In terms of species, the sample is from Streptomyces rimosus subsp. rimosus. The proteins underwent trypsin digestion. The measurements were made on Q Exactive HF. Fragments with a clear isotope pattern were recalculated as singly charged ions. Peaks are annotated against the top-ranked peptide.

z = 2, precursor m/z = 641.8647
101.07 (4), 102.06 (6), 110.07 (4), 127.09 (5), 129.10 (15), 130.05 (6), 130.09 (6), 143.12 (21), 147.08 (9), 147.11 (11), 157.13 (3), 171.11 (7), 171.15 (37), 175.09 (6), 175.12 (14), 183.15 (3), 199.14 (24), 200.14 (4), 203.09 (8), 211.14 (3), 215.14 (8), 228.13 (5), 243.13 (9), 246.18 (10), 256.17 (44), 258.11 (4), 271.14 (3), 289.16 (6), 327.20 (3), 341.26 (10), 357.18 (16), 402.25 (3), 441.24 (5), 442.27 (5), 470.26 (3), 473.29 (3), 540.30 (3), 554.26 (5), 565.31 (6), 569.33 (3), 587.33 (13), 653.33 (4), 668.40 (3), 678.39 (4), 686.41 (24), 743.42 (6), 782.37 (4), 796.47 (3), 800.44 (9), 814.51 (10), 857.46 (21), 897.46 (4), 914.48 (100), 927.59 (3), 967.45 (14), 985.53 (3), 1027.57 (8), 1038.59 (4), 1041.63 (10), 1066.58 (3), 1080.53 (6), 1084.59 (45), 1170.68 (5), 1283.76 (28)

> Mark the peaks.
y1 +R at 175.12 | y2 +N at 289.16 | y3 +I at 402.25 | y4 +A at 473.29 | y5 +N at 587.33 | y7 +GV at 743.42 | y8 +G at 800.44 | y9 +G at 857.46 | y10 +G at 914.48 | y11 +I at 1027.57 | y12 +G at 1084.59 | b2 +VV at 199.14 | b3 +G at 256.17 | y10-NH3 at 897.46 | b9-H2O at 678.39 | a2 at 171.15 | internal-GI-CO at 143.12 | internal-GI at 171.11 | internal-IN-CO at 200.14 | internal-IN at 228.13 | internal-VGIG at 327.20

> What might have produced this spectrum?
1. VVGIGGGGVNAINR (99%)

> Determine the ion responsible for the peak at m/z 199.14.
The ion b2 gives the peak at m/z 199.14; it corresponds to the first 2 residues (VV), charge 1+.

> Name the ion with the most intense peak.
You are looking at y10 at m/z 914.48, which corresponds to the last 10 residues (GGGGVNAINR), charge 1+.

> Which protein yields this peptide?
Cell division protein FtsZ (ftsZ, A0ABY3Z883), residues 13 to 26.